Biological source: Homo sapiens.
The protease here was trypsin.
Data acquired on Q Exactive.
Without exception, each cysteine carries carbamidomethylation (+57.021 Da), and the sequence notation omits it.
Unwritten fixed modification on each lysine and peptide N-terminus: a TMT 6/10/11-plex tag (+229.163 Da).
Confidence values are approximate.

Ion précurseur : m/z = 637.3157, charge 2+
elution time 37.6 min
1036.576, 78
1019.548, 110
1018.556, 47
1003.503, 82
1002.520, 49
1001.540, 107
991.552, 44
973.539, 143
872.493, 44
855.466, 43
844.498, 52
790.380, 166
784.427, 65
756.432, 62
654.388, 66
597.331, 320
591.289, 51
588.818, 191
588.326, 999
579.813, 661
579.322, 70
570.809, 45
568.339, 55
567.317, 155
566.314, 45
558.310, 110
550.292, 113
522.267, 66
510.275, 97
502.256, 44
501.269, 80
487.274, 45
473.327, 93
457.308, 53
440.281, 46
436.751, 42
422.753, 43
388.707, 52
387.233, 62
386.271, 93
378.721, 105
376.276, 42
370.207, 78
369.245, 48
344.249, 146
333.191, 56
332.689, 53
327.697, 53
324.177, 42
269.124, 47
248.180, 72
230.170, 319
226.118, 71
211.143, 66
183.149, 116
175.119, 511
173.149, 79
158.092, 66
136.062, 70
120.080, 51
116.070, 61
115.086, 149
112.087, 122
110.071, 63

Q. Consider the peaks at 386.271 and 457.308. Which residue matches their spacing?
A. They sit 71.037 apart, and that matches alanine (A) (residue mass 71.037).

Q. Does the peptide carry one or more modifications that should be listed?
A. Modified: yes (phosphorylation on S4).

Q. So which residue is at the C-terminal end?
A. Arginine, i.e. R.

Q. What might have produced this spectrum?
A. RAQS(ph)FAER
Confidence: confident

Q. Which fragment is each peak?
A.
ion	m/z
imm(R-NH3)	112.09
imm(F)	120.08
y1-NH3+	158.09
y1+	175.12
intact tag	230.17
b4-H3PO4++	327.70
b1+	386.27
b6-H3PO4++	436.75
b2-NH3+	440.28
b2+	457.31
b7-H3PO4++	501.27
y4+	522.27
b3-NH3+	568.34
prec-H3PO4++	588.33
y5-H3PO4+	591.29
b4-H3PO4+	654.39
y7-H3PO4+	790.38
b6-H3PO4+	872.49
b7-H3PO4+	1001.54

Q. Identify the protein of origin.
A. Phosphoribosyl pyrophosphate synthase-associated protein 2 (PRPSAP2, O60256), residues 195 to 202.

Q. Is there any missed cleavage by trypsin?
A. 1, after R1.

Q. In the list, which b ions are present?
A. b1 and b2.

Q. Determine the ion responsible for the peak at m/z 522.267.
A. Ion: y4+. m/z: 522.267. Corresponds to the last 4 residues (FAER), charge 1+.